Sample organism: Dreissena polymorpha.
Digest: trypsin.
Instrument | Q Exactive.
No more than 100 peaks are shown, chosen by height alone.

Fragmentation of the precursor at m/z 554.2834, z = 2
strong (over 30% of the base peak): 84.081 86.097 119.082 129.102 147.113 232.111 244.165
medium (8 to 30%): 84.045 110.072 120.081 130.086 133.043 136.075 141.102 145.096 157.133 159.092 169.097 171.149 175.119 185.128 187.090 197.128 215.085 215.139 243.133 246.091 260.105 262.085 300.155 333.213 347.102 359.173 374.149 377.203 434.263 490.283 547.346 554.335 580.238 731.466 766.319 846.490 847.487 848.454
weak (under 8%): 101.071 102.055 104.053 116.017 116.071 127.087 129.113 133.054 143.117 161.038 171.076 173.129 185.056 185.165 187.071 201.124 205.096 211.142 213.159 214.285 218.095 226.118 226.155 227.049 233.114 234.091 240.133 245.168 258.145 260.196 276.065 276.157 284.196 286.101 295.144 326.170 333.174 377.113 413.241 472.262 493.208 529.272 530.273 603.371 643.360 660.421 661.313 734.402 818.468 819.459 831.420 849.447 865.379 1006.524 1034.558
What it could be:
* C(cam)VNMIITEK: firm
Molecular formula: C46H82N12O15S2
Precursor error: +5.3 ppm
Share of listed intensity explained: 43%
Bonds covered: 7 of 8
Protein match: Uncharacterized protein (DPMN_089938, A0A9D4KX91)
Position in protein: 229-237
Species: Dreissena polymorpha
Precursor neutral mass: 1106.552 Da
Peak annotations: 84.045 = immonium E-H2O, 84.081 = immonium K-NH3, 86.097 = immonium L/I, 102.055 = immonium E, 104.053 = immonium M, 129.102 = y1-H2O, 130.086 = y1-NH3, 133.043 = a1, 147.113 = y1, 232.111 = a2, 233.114 = a2 iso1, 258.145 = y2-H2O, 260.105 = b2, 276.157 = y2, 359.173 = int(NMI), 374.149 = b3, 377.203 = y3, 490.283 = y4, 603.371 = y5, 831.420 = y7-NH3, 848.454 = y7